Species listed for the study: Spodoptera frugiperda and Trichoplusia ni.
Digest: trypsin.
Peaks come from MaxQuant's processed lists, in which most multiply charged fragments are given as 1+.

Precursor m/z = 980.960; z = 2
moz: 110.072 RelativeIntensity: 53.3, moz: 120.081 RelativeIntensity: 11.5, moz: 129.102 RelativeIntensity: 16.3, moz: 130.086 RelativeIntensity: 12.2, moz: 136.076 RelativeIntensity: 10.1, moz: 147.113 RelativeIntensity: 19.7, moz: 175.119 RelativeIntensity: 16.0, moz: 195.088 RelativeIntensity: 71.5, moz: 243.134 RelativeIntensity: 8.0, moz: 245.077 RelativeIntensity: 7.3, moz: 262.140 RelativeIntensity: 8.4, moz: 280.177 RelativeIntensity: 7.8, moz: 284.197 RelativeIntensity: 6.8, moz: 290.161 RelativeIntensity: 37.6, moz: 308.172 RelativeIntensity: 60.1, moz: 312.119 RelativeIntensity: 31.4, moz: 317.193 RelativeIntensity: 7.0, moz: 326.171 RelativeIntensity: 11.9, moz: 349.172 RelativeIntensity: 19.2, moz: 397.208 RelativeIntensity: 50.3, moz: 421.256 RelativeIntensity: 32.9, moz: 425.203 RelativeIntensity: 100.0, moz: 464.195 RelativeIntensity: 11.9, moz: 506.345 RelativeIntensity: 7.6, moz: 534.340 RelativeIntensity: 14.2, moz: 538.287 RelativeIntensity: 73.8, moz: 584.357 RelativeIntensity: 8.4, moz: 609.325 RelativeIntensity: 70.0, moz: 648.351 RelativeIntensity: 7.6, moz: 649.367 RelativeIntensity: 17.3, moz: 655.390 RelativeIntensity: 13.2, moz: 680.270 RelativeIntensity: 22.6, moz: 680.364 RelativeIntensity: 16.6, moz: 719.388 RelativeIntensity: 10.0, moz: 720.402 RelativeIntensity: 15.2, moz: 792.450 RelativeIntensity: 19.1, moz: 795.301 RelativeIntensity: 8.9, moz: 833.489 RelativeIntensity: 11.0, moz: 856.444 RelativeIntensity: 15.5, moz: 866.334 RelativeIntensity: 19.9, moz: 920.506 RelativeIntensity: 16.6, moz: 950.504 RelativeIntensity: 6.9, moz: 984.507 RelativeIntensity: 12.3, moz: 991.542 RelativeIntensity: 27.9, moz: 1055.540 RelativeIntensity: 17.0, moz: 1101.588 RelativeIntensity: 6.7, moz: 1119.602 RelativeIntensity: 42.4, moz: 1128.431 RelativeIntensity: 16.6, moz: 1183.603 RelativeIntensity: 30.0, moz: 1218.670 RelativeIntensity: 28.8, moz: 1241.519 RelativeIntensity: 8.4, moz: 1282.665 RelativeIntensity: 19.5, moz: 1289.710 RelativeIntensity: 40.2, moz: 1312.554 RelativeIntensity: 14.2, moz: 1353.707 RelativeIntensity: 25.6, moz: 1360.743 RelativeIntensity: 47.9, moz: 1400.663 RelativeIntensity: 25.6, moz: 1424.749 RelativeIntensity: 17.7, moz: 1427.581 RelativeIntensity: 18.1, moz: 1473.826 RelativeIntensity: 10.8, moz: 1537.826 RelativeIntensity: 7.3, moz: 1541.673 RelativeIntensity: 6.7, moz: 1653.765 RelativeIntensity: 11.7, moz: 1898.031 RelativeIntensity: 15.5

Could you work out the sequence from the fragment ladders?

The precursor appears at m/z 980.960 with charge 2+; its neutral mass is 1959.905 Da.

y series read C-terminus first; origin at water plus a proton (19.018):
y1 147.113: +128.095 = K
y2 262.140: +115.027 = D
y3 349.172: +87.032 = S
y4 464.195: +115.023 = D
y6 680.270: +216.075 = a gap that fits D + T, or E + S (order open)
y7 795.301: +115.031 = D
y8 866.334: +71.033 = A
y10 1128.431: +262.097 = a gap that fits D + F, or M + M (order open)
y11 1241.519: +113.088 = L/I
y12 1312.554: +71.035 = A
y13 1427.581: +115.027 = D
From the last y ion up to MH+: 533.33 = a gap (residues unknown)

b ions, from the N-terminus, starting at a proton (1.007):
b2 195.088: +194.081 = a gap that fits G + H (order open)
b3 308.172: +113.084 = L/I
b4 421.256: +113.084 = L/I
b5 534.340: +113.084 = L/I
b6 649.367: +115.027 = D
b7 720.402: +71.035 = A
b8 833.489: +113.087 = L/I

That gives [194.081 Da]LLLDAL[262.097 Da]AD[216.075 Da]DSDK; these steps do not settle the rest. L stands for leucine or isoleucine, which have the same mass.

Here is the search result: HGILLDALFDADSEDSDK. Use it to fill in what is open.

The gap of 194.081 is HG, calculated 194.080.
The gap of 262.097 is FD, calculated 262.095.
The gap of 216.075 is SE, calculated 216.075.
The peptide's calculated mass is 1959.906 Da.

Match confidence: firm, 99%
Identified fragments: {"147.113": "y1", "262.140": "y2", "349.172": "y3", "464.195": "y4", "680.270": "y6", "795.301": "y7", "866.334": "y8", "1128.431": "y10", "1241.519": "y11", "1312.554": "y12", "1427.581": "y13", "195.088": "b2", "308.172": "b3", "421.256": "b4", "534.340": "b5", "649.367": "b6", "720.402": "b7", "833.489": "b8", "129.102": "y1-H2O", "130.086": "y1-NH3", "290.161": "b3-H2O", "280.177": "a3", "506.345": "a5", "284.197": "int(GIL)", "110.072": "imm(H)", "120.081": "imm(F)"}